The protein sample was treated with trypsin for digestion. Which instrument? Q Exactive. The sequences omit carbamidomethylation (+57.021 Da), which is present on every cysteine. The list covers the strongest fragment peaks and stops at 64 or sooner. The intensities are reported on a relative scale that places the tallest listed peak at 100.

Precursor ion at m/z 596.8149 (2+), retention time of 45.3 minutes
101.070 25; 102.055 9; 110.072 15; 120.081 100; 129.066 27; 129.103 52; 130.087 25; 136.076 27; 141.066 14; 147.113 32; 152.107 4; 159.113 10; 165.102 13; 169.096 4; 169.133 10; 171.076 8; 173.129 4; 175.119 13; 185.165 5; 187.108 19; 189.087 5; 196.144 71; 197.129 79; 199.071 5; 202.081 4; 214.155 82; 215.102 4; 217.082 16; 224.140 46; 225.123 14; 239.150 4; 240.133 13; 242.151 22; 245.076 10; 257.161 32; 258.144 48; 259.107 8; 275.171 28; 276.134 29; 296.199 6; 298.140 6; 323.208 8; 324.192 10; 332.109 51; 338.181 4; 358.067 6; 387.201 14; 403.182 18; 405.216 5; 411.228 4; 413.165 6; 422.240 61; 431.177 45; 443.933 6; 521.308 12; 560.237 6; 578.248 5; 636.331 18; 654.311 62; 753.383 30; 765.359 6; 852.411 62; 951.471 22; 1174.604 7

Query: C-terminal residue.
Lysine, symbol K.

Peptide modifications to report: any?
Modifications to report: none.

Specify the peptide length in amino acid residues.
It has 10 residues.

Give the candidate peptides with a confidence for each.
QLVSEDVFQK (almost certain, 99%)

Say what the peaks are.
a1 (101.070) | Imm-E (102.055) | Imm-F (120.081) | y1-H2O (129.103) | y1-NH3 (130.087) | y1 (147.113) | VS-CO internal (159.113) | VS-H2O internal (169.096) | VS internal (187.108) | SE-CO internal (189.087) | SE-H2O internal (199.071) | a2 (214.155) | DV internal (215.102) | SE internal (217.082) | b2-H2O (224.140) | b2-NH3 (225.123) | b2 (242.151) | ED internal (245.076) | y2-H2O (257.161) | y2-NH3 (258.144) | y2 (275.171) | FQ internal (276.134) | b3-H2O (323.208) | b3-NH3 (324.192) | SED internal (332.109) | y3-NH3 (405.216) | b4-NH3 (411.228) | y3 (422.240) | VSED internal (431.177) | y4 (521.308) | y5 (636.331) | b6-H2O (654.311) | b7-H2O (753.383) | y7 (852.411) | y8 (951.471)

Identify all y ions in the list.
y1, y2, y3, y4, y5, y7 and y8.